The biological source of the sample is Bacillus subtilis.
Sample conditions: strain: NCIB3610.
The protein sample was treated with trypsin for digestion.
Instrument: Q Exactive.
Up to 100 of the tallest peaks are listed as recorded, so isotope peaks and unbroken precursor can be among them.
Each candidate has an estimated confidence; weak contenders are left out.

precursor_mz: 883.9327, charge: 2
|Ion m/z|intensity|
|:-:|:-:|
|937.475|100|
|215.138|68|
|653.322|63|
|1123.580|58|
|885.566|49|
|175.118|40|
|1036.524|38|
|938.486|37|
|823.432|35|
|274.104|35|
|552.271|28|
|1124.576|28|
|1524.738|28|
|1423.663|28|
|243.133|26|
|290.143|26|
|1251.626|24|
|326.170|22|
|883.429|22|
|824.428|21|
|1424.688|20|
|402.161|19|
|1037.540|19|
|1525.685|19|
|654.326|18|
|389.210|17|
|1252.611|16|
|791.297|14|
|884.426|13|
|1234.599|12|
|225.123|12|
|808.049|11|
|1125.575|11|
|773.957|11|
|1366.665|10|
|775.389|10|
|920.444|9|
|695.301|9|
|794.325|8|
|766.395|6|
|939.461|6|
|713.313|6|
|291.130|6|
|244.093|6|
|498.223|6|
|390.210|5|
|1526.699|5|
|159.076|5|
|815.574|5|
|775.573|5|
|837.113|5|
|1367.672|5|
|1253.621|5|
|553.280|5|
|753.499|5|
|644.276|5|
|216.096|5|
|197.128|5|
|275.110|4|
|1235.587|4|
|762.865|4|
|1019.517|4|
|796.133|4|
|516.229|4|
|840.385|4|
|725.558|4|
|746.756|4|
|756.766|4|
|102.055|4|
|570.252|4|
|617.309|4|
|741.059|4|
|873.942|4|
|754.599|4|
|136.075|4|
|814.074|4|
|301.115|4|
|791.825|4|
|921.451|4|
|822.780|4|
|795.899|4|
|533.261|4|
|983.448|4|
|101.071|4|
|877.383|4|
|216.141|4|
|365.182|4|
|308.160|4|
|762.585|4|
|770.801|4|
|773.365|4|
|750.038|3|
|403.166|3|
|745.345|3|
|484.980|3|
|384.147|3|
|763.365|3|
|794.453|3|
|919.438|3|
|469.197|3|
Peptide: EITGDQSVNGITYVDR
Chance of being right: 0.99
Calculated monoisotopic mass: 1765.8483 Da; Cleavages seen: 14 of 15; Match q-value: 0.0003; From protein: NADH dehydrogenase (ahpF, P42974); Position in protein: 408-423; Species: Bacillus subtilis; Residues whose order the peaks leave open: E1-I2
Peak assignments: 101.071 is Q immonium | 102.055 is a1 | 136.075 is Y immonium | 159.076 is int TG | 175.118 is y1 | 215.138 is a2 | 216.096 is int QS | 216.141 is a2 iso1 | 225.123 is b2-H2O | 243.133 is b2 | 244.093 is int DQ | 274.104 is int TGD | 275.110 is int TGD iso1 | 290.143 is y2 | 301.115 is int GDQ | 326.170 is b3-H2O | 389.210 is y3 | 390.210 is y3 iso1 | 402.161 is int TGDQ | 403.166 is int TGDQ iso1 | 498.223 is b5-H2O | 516.229 is b5 | 552.271 is y4 | 553.280 is y4 iso1 | 617.309 is y11-H2O^2 | 644.276 is b6 | 653.322 is y5 | 654.326 is y5 iso1 | 713.313 is b7-H2O | 762.865 is y14^2 | 763.365 is y14^2 iso1 | 766.395 is y6 | 823.432 is y7 | 824.428 is y7 iso1 | 920.444 is y8-NH3 | 921.451 is y8-NH3 iso1 | 937.475 is y8 | 938.486 is y8 iso1 | 983.448 is b10-H2O | 1019.517 is y9-NH3 | 1036.524 is y9 | 1123.580 is y10 | 1124.576 is y10 iso1 | 1125.575 is y10 iso2 | 1234.599 is y11-NH3 | 1251.626 is y11 | 1366.665 is y12 | 1367.672 is y12 iso1 | 1423.663 is y13 | 1524.738 is y14